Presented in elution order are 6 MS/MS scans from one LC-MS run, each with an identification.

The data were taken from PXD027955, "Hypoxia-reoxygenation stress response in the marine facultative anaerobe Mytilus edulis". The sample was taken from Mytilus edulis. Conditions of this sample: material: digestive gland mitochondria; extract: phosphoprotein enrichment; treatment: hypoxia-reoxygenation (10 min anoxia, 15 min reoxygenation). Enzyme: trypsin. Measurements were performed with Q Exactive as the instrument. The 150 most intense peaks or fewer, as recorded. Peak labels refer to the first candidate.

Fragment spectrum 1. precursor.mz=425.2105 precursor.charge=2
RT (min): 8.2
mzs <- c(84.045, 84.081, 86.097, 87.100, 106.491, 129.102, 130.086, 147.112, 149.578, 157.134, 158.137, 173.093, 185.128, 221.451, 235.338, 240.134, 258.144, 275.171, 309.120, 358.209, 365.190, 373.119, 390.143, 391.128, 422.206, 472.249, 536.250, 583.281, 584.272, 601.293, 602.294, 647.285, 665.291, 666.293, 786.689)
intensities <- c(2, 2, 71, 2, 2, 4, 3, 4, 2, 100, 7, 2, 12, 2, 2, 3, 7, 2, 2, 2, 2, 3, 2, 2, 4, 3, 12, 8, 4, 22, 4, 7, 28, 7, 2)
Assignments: 157.13 (a2) | 86.10 (imm L/I) | 665.29 (y5) | 601.29 (y5-CH4SO) | 185.13 (b2) | 536.25 (y4) | 647.29 (y5-H2O) | 158.14 (a2+i) | 666.29 (y5+i) | 258.14 (y2-NH3) | 129.10 (y1-H2O) | 602.29 (y5-CH4SO+i) | 422.21 (y3) | 147.11 (y1) | 373.12 (ENM(+15.99)-H2O internal) | 130.09 (y1-NH3) | 472.25 (y4-CH4SO) | 275.17 (y2) | 391.13 (ENM(+15.99) internal) | 84.05 (imm E-H2O) | 390.14 (NM(+15.99)Q internal) | 358.21 (y3-CH4SO) | 84.08 (imm K-NH3) | 87.10 (imm L/I+i)
Proposed peptides: {"AIENM(+15.99)QK": "firm, 99%"}
Modified residues: oxidation on M5 | Elemental formula: C34H60N10O13S | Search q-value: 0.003 | Protein match: CTNNA (MEDL_25726, A0A8S3RZT4)

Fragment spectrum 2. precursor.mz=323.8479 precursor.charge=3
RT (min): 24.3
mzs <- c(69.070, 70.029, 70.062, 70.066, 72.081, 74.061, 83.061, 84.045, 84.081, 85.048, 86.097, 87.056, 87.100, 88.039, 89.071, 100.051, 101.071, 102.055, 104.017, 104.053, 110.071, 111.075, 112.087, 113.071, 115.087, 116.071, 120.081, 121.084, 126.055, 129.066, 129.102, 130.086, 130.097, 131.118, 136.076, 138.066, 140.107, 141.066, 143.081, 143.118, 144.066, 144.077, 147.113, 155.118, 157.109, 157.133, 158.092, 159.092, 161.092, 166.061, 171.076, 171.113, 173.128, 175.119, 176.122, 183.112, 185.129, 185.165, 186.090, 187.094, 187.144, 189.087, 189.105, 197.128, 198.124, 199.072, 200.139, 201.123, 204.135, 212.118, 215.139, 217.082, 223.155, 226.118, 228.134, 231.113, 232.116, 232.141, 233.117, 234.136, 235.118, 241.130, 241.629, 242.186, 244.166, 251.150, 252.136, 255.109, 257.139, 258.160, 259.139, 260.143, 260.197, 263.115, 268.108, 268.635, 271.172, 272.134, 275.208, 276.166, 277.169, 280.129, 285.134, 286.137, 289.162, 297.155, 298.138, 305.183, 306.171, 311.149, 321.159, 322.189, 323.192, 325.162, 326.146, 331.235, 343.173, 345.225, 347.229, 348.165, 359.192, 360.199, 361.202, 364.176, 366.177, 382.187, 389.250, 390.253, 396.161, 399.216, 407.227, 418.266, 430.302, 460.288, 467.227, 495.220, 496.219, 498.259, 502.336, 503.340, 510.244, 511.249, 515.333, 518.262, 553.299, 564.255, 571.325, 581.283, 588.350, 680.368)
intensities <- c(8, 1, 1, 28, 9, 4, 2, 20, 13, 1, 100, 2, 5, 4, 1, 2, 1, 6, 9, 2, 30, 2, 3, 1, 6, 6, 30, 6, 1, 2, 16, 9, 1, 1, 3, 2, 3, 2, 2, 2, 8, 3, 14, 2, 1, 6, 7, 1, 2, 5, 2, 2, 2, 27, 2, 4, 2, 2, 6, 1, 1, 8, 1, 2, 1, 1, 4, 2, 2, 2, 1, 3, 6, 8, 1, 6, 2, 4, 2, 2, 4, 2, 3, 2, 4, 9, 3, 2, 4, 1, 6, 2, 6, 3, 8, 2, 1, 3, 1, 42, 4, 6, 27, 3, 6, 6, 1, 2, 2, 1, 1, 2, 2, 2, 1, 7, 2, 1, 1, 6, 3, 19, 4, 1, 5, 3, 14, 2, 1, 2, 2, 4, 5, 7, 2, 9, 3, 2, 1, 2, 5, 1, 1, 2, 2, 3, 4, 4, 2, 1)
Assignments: 86.10 (imm L/I) | 276.17 (y2) | 110.07 (imm H) | 120.08 (imm F) | 70.07 (imm P) | 285.13 (b2) | 175.12 (y1) | 84.05 (imm Q-NH3) | 389.25 (y3) | 226.12 (PQ internal) | 158.09 (y1-NH3) | 460.29 (y4) | 157.13 (AI-CO internal) | 297.16 (PQA internal) | 259.14 (y2-NH3) | 121.08 (imm F+i) | 87.10 (imm L/I+i) | 510.24 (b4) | 74.06 (imm T) | 257.14 (a2) | 277.17 (y2+i) | 571.33 (y5-NH3) | 581.28 (b5) | 235.12 (HP internal) | 286.14 (b2+i) | 112.09 (imm R-NH3) | 382.19 (b3) | 564.26 (b5-NH3) | 197.13 (IT-H2O internal) | 185.13 (AI internal) | 390.25 (y3+i) | 260.14 (y2-NH3+i) | 588.35 (y5) | 176.12 (y1+i) | 111.08 (imm H+i) | 198.12 (PQ-CO internal) | 187.14 (IT-CO internal) | 157.11 (y1-H2O) | 85.05 (imm Q-NH3+i) | 101.07 (imm Q) | 215.14 (IT internal) | 364.18 (b3-H2O) | 511.25 (b4+i)
Proposed peptides: {"FHPQAITR": "firm, 99%"}
Modified residues: none | Elemental formula: C44H68N14O11 | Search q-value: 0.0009 | Protein match: monoamine oxidase (MEDL_58227, A0A8S3UL00)

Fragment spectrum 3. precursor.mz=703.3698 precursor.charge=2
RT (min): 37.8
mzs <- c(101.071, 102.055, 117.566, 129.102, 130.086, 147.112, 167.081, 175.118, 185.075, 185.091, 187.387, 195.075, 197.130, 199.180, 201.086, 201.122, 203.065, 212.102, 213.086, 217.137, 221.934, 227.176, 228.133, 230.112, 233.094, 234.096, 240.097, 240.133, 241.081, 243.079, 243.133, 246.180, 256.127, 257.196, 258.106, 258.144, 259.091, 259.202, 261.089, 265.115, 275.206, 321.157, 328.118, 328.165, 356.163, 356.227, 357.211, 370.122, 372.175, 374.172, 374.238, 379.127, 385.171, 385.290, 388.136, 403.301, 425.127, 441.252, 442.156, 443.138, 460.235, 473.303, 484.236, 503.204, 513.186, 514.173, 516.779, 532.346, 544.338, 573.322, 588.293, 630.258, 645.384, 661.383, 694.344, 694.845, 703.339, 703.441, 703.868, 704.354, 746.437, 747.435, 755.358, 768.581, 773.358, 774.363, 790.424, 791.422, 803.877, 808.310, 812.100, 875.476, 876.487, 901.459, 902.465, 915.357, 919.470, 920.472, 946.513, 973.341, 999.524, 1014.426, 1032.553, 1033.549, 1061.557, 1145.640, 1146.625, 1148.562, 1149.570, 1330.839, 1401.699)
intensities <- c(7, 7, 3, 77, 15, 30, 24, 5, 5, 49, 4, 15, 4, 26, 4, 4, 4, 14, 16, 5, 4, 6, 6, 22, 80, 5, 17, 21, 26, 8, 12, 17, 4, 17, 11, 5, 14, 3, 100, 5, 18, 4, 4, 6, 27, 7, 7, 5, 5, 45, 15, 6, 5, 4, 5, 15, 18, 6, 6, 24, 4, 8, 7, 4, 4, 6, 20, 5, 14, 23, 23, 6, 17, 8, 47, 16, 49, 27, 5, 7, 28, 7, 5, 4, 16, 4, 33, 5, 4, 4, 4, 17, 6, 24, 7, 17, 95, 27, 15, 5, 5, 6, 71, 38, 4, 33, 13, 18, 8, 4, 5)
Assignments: 261.09 (b2) | 919.47 (y7) | 233.09 (a2) | 129.10 (y1-H2O) | 1032.55 (y8) | 374.17 (b3) | 1033.55 (y8+i) | 790.42 (y6) | 1145.64 (y9) | 147.11 (y1) | 920.47 (y7+i) | 356.16 (b3-H2O) | 199.18 (LI-CO internal) | 241.08 (EE-H2O internal) | 901.46 (y7-H2O) | 573.32 (y9(2+)) | 240.13 (EK-H2O internal) | 516.78 (y8(2+)) | 275.21 (y2) | 257.20 (y2-H2O) | 403.30 (y3) | 130.09 (y1-NH3) | 259.09 (EE internal) | 243.13 (IE internal) | 243.08 (b2-H2O) | 661.38 (y5) | 102.06 (a1) | 902.47 (y7-H2O+i) | 227.18 (LI internal) | 258.14 (EK internal) | 370.12 (EEE-H2O internal) | 388.14 (EEE internal) | 791.42 (y6+i) | 532.35 (y4) | 372.18 (IEE internal) | 234.10 (a2+i) | 385.29 (y3-H2O) | 460.24 (y7(2+))
Proposed peptides: {"EMLIEEEEKKK": "good, 90%"}
Modified residues: none | Elemental formula: C60H104N14O22S | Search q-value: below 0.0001 | Protein match: Mitochondrial proton/calcium exchanger protein (MEDL_37658, A0A8S3T1Q3)
Likely also present: QESDAETTAVQVK [z=2] - 246.18 (y2) | 258.11 (b2) | 374.24 (y3) | 473.30 (y4) | 746.44 (y7) | 875.48 (y8) | 946.51 (y9)

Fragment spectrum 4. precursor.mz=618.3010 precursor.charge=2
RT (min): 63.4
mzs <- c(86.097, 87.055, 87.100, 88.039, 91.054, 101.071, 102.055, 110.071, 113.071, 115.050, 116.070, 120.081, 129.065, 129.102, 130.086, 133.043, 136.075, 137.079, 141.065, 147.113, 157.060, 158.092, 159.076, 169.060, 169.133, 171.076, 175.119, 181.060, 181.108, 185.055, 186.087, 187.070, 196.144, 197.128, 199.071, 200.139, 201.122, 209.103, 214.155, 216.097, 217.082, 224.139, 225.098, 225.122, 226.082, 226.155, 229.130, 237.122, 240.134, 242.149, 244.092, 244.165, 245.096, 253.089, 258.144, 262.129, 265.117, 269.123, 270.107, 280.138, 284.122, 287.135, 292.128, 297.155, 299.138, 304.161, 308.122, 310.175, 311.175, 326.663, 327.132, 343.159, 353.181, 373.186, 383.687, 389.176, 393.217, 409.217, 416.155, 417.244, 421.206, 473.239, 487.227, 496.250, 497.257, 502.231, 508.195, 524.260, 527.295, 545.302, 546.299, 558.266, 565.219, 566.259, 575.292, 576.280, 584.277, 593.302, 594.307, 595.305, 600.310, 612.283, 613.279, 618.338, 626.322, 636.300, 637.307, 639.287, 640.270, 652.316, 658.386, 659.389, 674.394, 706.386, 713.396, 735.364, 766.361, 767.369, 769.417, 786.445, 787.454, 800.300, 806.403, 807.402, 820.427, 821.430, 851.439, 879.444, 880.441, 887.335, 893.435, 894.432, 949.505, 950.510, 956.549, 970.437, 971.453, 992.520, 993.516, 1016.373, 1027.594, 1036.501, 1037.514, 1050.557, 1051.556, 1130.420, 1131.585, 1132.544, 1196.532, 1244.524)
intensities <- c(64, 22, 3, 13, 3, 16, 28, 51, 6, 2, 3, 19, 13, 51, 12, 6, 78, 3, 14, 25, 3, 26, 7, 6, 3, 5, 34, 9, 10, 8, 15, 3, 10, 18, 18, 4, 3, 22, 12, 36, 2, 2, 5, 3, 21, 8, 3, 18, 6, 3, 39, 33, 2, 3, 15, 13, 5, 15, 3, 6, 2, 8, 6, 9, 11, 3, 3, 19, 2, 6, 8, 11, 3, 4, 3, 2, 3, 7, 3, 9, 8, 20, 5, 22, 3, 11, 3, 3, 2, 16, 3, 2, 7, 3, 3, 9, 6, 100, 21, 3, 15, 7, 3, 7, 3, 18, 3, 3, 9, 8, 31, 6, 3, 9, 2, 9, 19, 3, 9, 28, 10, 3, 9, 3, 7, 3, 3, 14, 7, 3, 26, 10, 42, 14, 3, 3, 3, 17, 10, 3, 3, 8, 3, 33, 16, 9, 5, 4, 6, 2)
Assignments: 136.08 (imm Y) | 129.10 (y1-H2O) | 244.09 (b2) | 216.10 (a2) | 102.06 (imm E) | 893.44 (y7) | 147.11 (y1) | 87.06 (a1) | 226.08 (b2-H2O) | 473.24 (y3) | 310.18 (y2) | 636.30 (y4) | 992.52 (y8) | 258.14 (VSA internal) | 130.09 (y1-NH3) | 343.16 (b3) | 894.43 (y7+i) | 993.52 (y8+i) | 806.40 (y6) | 735.36 (y5) | 421.21 (SAVY internal) | 240.13 (VSA-H2O internal) | 807.40 (y6+i) | 137.08 (imm Y+i) | 637.31 (y4+i) | 245.10 (b2+i)
Proposed peptides: {"NEVSAVYYYK": "firm, 99%"}
Modified residues: none | Elemental formula: C58H82N12O18 | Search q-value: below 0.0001 | Protein match: Thioredoxin domain-containing protein (MEDL_39395, A0A8S3T5W7)
Likely also present: NATYQIQLER [z=2] - 175.12 (y1) | 186.09 (b2) | 287.14 (b3) | 304.16 (y2) | 417.24 (y3) | 545.30 (y4) | 658.39 (y5) | 786.45 (y6) | 949.51 (y7) | 1050.56 (y8)

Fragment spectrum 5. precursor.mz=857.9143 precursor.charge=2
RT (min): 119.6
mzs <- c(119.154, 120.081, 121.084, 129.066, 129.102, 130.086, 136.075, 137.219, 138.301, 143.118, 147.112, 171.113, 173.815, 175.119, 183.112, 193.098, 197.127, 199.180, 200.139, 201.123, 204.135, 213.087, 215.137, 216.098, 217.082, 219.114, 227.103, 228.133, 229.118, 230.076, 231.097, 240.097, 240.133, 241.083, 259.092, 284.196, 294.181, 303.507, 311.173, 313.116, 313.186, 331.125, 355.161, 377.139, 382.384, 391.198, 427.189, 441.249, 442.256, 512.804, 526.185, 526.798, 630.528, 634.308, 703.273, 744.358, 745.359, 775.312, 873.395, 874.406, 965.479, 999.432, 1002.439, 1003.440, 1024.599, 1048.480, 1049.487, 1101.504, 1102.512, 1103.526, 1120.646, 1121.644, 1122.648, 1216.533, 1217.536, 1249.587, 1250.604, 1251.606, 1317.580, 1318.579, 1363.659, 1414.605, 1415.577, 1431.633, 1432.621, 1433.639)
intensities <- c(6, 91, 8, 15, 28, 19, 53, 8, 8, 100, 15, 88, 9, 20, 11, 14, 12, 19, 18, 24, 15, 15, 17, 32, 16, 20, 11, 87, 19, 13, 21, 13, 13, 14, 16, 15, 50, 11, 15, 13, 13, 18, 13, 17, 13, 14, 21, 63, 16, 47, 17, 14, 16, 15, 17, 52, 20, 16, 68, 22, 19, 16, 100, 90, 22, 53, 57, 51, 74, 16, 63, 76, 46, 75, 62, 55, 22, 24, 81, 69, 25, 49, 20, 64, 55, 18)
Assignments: 1002.44 (y8) | 143.12 (a2) | 120.08 (imm F) | 1003.44 (y8+i) | 171.11 (b2) | 228.13 (LN internal) | 1317.58 (y11) | 1216.53 (y10) | 1318.58 (y11+i) | 873.40 (y7) | 1431.63 (y12) | 441.25 (y3) | 1217.54 (y10+i) | 744.36 (y6) | 1101.50 (y9) | 294.18 (y2) | 1414.61 (y12-NH3) | 216.10 (NT internal) | 129.10 (y1-H2O) | 201.12 (VE-CO internal) | 874.41 (y7+i) | 231.10 (EE-CO internal) | 745.36 (y6+i) | 229.12 (VE internal) | 130.09 (y1-NH3) | 200.14 (LN-CO internal) | 331.13 (NTD internal) | 442.26 (y3+i) | 259.09 (EE internal) | 217.08 (TD internal) | 147.11 (y1) | 284.20 (b3) | 241.08 (EE-H2O internal) | 121.08 (imm F+i)
Proposed peptides: {"GILNTDVEESTDFFK": "firm, 99%"}
Modified residues: none | Elemental formula: C76H115N17O28 | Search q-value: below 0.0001 | Protein match: 10-formyltetrahydrofolate dehydrogenase (MEDL_29283, A0A8S3S4L6)

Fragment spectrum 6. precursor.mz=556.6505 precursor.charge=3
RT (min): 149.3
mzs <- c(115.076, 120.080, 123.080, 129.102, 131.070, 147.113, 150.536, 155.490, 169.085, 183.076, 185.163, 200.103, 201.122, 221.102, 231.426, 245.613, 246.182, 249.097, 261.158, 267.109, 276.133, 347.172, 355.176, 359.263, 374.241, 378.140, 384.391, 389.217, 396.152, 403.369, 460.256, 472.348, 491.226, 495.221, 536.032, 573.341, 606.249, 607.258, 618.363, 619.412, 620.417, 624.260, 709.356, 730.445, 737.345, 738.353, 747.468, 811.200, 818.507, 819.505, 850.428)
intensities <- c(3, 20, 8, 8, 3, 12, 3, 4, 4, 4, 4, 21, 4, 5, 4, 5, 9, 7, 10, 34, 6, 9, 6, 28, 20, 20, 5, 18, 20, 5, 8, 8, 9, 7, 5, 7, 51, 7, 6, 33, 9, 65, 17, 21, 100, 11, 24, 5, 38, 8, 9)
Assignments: 737.35 (b6) | 624.26 (b5) | 606.25 (b5-H2O) | 818.51 (y7) | 267.11 (b2) | 619.41 (y5) | 359.26 (y3) | 747.47 (y6) | 200.10 (AQ internal) | 730.45 (y6-NH3) | 120.08 (imm F) | 378.14 (b3-H2O) | 396.15 (b3) | 374.24 (y6(2+)) | 389.22 (QFL internal) | 147.11 (y1) | 738.35 (b6+i) | 261.16 (FL internal) | 850.43 (b7) | 620.42 (y5+i) | 347.17 (AQF internal) | 246.18 (y2) | 491.23 (b4-H2O) | 472.35 (y4) | 460.26 (LAQF internal) | 819.51 (y7+i) | 129.10 (y1-H2O) | 495.22 (HELD internal) | 249.10 (b2-H2O) | 607.26 (b5-H2O+i) | 276.13 (QF internal)
Proposed peptides: {"EHELDLLAQFLLVK": "firm, 99%"}
Modified residues: none | Elemental formula: C78H126N18O22 | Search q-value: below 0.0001